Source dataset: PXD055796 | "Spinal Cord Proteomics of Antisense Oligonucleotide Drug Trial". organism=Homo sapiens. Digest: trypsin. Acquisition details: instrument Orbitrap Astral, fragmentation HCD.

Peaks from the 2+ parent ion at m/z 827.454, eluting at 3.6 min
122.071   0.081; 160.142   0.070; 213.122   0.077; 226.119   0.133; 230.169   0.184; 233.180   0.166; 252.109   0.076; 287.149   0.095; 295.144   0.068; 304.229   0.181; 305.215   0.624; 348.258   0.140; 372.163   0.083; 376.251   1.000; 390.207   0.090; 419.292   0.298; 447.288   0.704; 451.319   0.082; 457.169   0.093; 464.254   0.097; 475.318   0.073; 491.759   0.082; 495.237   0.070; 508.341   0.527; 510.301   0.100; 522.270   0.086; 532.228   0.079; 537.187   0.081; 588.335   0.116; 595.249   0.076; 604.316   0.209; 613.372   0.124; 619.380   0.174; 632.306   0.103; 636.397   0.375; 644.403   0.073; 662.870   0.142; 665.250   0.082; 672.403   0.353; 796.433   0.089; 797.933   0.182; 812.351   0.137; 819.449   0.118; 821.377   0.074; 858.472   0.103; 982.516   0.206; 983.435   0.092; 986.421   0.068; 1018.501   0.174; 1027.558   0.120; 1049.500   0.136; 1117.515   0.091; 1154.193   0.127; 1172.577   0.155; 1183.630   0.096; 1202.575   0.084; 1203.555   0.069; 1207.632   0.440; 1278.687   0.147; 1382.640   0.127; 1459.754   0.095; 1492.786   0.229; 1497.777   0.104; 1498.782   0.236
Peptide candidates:
1. (+304.21)-AAPQWC(+57.02)QGK(+304.21), 0.99
Calculated monoisotopic mass: 1652.8954 Da
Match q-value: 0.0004
Protein: Myc box-dependent-interacting protein 1 (BIN1, O00499)
Protein positions: 181-189
Organism: Homo sapiens
Order not shown by the fragments: P3-Q4
Fragment matches: 226.119 PQ internal | 305.215 intact tag | 348.258 a1 | 376.251 b1 | 390.207 y4-NH3++ | 419.292 a2 | 447.288 b2 | 451.319 y1 | 491.759 y5++ | 508.341 y2 | 604.316 y7++ | 619.380 y3-NH3 | 636.397 y3 | 644.403 a4 | 672.403 b4 | 796.433 y4 | 858.472 b5 | 982.516 y5 | 1018.501 b6 | 1207.632 y7